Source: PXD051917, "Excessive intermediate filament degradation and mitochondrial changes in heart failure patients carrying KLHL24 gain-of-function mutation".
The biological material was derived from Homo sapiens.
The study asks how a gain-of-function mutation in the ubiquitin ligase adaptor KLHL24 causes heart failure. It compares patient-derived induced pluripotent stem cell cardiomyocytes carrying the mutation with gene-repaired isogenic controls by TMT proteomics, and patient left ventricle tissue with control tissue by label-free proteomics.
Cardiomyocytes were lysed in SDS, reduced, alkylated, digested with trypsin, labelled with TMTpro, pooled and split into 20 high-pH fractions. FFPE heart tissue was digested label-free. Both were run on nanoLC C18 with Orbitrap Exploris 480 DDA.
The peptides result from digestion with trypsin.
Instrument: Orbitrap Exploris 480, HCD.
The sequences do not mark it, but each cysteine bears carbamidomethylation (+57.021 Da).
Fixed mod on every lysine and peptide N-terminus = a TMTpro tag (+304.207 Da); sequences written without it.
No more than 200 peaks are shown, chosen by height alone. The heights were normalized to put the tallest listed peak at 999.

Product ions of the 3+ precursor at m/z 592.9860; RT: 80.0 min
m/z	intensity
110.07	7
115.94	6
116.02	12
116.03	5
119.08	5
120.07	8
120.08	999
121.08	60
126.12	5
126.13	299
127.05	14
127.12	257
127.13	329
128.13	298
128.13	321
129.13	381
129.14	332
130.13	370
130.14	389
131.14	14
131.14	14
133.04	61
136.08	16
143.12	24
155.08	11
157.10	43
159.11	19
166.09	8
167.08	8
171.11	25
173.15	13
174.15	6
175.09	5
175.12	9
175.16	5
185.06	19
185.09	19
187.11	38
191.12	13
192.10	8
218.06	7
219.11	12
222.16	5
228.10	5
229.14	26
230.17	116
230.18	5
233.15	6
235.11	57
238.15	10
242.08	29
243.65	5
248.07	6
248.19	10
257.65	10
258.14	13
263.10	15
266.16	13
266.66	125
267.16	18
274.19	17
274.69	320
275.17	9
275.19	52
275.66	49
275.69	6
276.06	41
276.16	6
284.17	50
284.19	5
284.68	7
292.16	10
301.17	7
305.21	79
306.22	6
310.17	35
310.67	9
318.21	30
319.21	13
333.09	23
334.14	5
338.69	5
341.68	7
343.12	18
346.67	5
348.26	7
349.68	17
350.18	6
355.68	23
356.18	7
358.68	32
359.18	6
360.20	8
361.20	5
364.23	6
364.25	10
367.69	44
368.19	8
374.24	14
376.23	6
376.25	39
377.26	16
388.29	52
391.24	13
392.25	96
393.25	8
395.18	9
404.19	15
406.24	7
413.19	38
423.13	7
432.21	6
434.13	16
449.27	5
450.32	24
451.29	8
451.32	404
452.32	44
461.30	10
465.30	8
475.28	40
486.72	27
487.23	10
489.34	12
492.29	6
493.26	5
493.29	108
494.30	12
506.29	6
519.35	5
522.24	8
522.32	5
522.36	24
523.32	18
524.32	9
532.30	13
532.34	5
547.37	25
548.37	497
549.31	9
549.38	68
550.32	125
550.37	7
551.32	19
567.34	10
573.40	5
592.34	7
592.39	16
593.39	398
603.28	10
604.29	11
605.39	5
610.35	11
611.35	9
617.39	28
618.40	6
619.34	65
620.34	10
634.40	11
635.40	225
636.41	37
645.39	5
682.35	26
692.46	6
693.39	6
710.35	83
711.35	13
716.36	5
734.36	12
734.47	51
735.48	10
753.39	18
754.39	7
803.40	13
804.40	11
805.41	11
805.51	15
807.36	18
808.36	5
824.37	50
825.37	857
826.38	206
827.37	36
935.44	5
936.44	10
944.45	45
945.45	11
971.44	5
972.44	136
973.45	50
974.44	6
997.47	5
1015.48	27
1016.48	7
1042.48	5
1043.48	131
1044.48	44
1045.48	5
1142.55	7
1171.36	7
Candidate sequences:
  STGCDFAVSPK 99%
Explained intensity: 80% | Bond coverage: 10 of 10 | Taxon: Homo sapiens | Neutral mass: 1775.936 Da | Residues the ladder does not order: none
Marked peaks: 451.32 is y(1) +K; 548.37 is y(2) +P; 274.69 is y(2)++; 635.40 is y(3) +S; 318.21 is y(3)++; 734.47 is y(4) +V; 805.51 is y(5) +A; 392.25 is b(1) +S; 493.29 is b(2) +T; 550.32 is b(3) +G; 710.35 is b(4) +C; 825.37 is b(5) +D; 972.44 is b(6) +F; 1043.48 is b(7) +A; 1142.55 is b(8) +V; 617.39 is y(3)-H2O; 475.28 is b(2)-H2O; 532.30 is b(3)-H2O; 807.36 is b(5)-H2O; 364.25 is a(1); 465.30 is a(2); 522.32 is a(3); 682.35 is a(4); 944.45 is a(6); 1015.48 is a(7); 143.12 is int AV-CO; 157.10 is int SP-CO; 159.11 is int VS-CO; 167.08 is int SP-H2O; 171.11 is int AV; 185.09 is int SP; 187.11 is int VS; 191.12 is int FA-CO; 218.06 is int GC; 219.11 is int FA; 235.11 is int DF-CO; 248.07 is int CD-CO; 258.14 is int AVS; 263.10 is int DF; 276.06 is int CD; 333.09 is int GCD; 334.14 is int DFA; 423.13 is int CDF; 434.13 is int TGCD; 120.08 is imm(F); 133.04 is imm(C(cam)); 305.21 is tag ion; 126.12 is reporter ion; 126.13 is reporter ion; 127.12 is reporter ion; 127.13 is reporter ion; 128.13 is reporter ion; 128.13 is reporter ion; 129.13 is reporter ion; 129.14 is reporter ion; 130.13 is reporter ion; 130.14 is reporter ion; 131.14 is reporter ion; 131.14 is reporter ion; 121.08 is imm(F) isotope; 275.19 is y(2)++ isotope; 275.69 is y(2)++ 2nd isotope; 306.22 is tag ion isotope; 393.25 is b(1) isotope; 452.32 is y(1) isotope; 494.30 is b(2) isotope; 549.38 is y(2) isotope; 550.37 is y(2) 2nd isotope; 551.32 is b(3) isotope; 618.40 is y(3)-H2O isotope; 636.41 is y(3) isotope; 711.35 is b(4) isotope; 735.48 is y(4) isotope; 826.38 is b(5) isotope; 827.37 is b(5) 2nd isotope; 945.45 is a(6) isotope; 973.45 is b(6) isotope; 974.44 is b(6) 2nd isotope; 1016.48 is a(7) isotope; 1044.48 is b(7) isotope; 1045.48 is b(7) 2nd isotope
Looks chimeric with: AFSTQMSINEGQR (3+), giving 175.12 is y(1); 360.20 is y(3); 523.32 is b(2); 603.28 is y(5); 610.35 is b(3); 803.40 is y(7)